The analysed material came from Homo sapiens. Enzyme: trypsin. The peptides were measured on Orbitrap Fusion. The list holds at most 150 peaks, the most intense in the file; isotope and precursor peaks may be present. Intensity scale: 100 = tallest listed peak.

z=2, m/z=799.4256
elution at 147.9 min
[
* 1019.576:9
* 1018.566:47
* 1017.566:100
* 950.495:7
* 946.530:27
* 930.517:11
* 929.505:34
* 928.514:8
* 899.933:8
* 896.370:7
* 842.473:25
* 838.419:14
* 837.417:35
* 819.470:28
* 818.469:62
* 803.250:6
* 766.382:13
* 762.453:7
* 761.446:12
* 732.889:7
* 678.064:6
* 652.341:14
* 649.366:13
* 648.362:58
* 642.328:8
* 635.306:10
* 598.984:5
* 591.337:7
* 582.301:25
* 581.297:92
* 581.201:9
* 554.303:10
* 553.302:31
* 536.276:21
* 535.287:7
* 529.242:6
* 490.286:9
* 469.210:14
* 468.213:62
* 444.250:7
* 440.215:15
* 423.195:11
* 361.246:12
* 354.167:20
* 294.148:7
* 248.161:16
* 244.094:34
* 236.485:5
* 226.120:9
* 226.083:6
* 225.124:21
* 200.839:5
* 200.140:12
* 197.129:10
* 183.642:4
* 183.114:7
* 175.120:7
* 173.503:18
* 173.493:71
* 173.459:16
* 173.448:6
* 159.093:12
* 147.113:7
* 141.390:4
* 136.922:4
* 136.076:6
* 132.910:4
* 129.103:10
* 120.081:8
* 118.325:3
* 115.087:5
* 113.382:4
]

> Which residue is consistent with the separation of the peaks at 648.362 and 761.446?
Taking the difference yields 113.084, in agreement with leucine or isoleucine (L/I), residue mass 113.084.

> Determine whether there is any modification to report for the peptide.
Yes. Reportable: cyclisation to pyroglutamate on the N-terminus.

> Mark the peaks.
147.113 [y(1)]; 248.161 [y(2)]; 361.246 [y(3)]; 490.286 [y(4)]; 591.337 [y(5)]; 648.362 [y(6)]; 761.446 [y(7)]; 818.469 [y(8)]; 946.530 [y(9)]; 1017.566 [y(10)]; 225.124 [b(2)]; 354.167 [b(3)]; 468.213 [b(4)]; 581.297 [b(5)]; 652.341 [b(6)]; 837.417 [b(8)]; 950.495 [b(9)]; 129.103 [y(1)-H2O]; 928.514 [y(9)-H2O]; 929.505 [y(9)-NH3]; 635.306 [b(6)-NH3]; 197.129 [a(2)]; 440.215 [a(4)]; 553.302 [a(5)]; 226.083 [internal-EN-H2O]; 244.094 [internal-EN]; 554.303 [a(5) 13C]; 582.301 [b(5) 13C]; 649.366 [y(6) 13C]; 762.453 [y(7) 13C]; 819.470 [y(8) 13C]; 838.419 [b(8) 13C]; 1018.566 [y(10) 13C]; 1019.576 [y(10) 13C2]

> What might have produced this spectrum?
(pyro)-QLENIAQGIGTELTK (secure, 99%)

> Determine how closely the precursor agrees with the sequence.
Taking 799.4252 as the calculated m/z, the error equals +0.5 ppm.

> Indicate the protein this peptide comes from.
Serine/threonine-protein phosphatase 4 regulatory subunit 4 (PPP4R4, Q6NUP7), residues 235 to 249.